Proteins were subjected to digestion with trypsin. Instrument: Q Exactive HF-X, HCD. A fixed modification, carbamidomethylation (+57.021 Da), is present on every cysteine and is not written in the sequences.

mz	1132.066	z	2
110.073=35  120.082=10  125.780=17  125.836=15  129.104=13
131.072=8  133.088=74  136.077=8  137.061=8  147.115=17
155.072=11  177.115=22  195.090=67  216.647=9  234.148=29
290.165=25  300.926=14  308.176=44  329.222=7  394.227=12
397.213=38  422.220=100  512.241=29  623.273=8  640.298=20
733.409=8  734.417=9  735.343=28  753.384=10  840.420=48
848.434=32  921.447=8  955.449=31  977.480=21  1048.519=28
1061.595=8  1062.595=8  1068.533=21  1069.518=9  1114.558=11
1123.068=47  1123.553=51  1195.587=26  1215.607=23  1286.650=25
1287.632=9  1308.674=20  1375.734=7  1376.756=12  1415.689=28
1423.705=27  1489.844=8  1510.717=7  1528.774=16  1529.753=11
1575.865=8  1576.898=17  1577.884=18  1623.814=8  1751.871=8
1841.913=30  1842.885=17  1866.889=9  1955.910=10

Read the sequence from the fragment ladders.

Precursor (2+) at m/z 1132.066: neutral mass 2262.117 Da.

y ions in order from the C-terminus, measured from water plus a proton (19.018):
y1 147.115: +128.097 = K
y2 234.148: +87.033 = S
y3 397.213: +163.065 = Y
y4 512.241: +115.028 = D
y5 640.298: +128.057 = Q
y6 753.384: +113.086 = L/I
y7 840.420: +87.036 = S
y8 955.449: +115.029 = D
y9 1068.533: +113.084 = L/I
y10 1215.607: +147.074 = F
y11 1286.650: +71.043 = A
y12 1415.689: +129.039 = E
y13 1528.774: +113.085 = L/I
y ion 1841.913: +313.139 = a gap of unknown composition
Between the last y ion and the whole peptide (MH+): 421.21 = a gap of unknown composition

b series read N-terminus first; origin at a proton (1.007):
b2 195.090: +194.083 = a gap that may be G + H (this step gives no order)
b3 308.176: +113.086 = L/I
b4 422.220: +114.044 = N
b ion 735.343: +313.123 = a gap of unknown composition
b ion 848.434: +113.091 = L/I
b ion 977.480: +129.046 = E
b ion 1048.519: +71.039 = A
b ion 1195.587: +147.068 = F
b ion 1308.674: +113.087 = L/I
b ion 1423.705: +115.031 = D
b ion 1510.717: +87.012 = S
b ion 1623.814: +113.097 = L/I
b ion 1751.871: +128.057 = Q
b ion 1866.889: +115.018 = D
Step from the final b ion to the whole peptide (MH+ - H2O): 378.23 = a gap of unknown composition

Together the steps give [194.083 Da]LN[313.123 Da]LEAFLDSLQDYSK, with each open stretch written as its mass. L stands for leucine or isoleucine, which have the same mass.

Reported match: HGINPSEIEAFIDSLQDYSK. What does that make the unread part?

- HG: calculated 194.080, observed 194.083
- PSE: calculated 313.127, observed 313.123
Whole peptide: calculated 2262.080 Da, measured 2262.117.

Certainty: 99%
Peaks accounted for:
b4	422.220
b2	195.090
parent-NH3++	1123.553
y7	840.420
parent-H2O++	1123.068
b3	308.176
y3	397.213
imm H	110.073
b8	848.434
y8	955.449
y16	1841.913
y2	234.148
y4	512.241
y12	1415.689
b7	735.343
b10	1048.519
b13	1423.705
b11	1195.587
y11	1286.650
b3-H2O	290.165
y10	1215.607
b9	977.480
y9	1068.533
y5	640.298
b12	1308.674
y1	147.115
y13	1528.774
y1-H2O	129.104
a4	394.227
imm F	120.082
y6	753.384
b17	1866.889
b15	1623.814
b16	1751.871
imm Y	136.077
y5-NH3	623.273
y16++	921.447
b14	1510.717